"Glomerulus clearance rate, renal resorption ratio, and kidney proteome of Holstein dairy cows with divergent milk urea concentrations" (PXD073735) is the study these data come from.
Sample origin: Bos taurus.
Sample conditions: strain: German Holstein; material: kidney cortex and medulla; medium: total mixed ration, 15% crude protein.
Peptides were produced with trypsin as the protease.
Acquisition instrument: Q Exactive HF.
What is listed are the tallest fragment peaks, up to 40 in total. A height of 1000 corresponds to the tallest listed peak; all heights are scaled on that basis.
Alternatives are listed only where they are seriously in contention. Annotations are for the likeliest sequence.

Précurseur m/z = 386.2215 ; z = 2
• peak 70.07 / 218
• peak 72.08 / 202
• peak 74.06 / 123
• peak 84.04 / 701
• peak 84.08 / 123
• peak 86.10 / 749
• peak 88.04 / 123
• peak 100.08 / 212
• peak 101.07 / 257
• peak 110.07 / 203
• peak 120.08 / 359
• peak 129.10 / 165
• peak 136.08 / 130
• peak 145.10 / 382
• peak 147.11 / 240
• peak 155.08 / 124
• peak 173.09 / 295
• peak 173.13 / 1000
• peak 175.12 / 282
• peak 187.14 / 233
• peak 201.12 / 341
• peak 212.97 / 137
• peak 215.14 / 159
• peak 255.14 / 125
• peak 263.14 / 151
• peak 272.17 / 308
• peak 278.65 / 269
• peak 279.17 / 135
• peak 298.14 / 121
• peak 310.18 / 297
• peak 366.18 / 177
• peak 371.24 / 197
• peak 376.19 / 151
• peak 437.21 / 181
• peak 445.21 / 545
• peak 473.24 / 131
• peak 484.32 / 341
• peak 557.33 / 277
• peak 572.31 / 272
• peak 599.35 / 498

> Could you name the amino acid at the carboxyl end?
It is arginine (R).

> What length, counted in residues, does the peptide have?
It has 7 residues.

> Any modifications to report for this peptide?
No, none.

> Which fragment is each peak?
86.10 = imm(L/I) | 599.35 = y5 | 145.10 = a2 | 484.32 = y4 | 272.17 = y2 | 173.09 = b2 | 175.12 = y1 | 70.07 = imm(P) | 72.08 = imm(V) | 371.24 = y3 | 255.14 = y2-NH3 | 155.08 = b2-H2O | 74.06 = imm(T) | 88.04 = imm(D)

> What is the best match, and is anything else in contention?
ATDLVPR
Assignment confidence: 99%
Other contenders: -

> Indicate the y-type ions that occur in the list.
y1, y2, y3, y4 and y5.

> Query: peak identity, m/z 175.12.
It is y1 at m/z 175.12: the last residue (R), charge 1+.

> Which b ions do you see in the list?
b2.

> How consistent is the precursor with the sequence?
The calculated m/z equals 386.2216; accordingly, the error equals -0.3 ppm.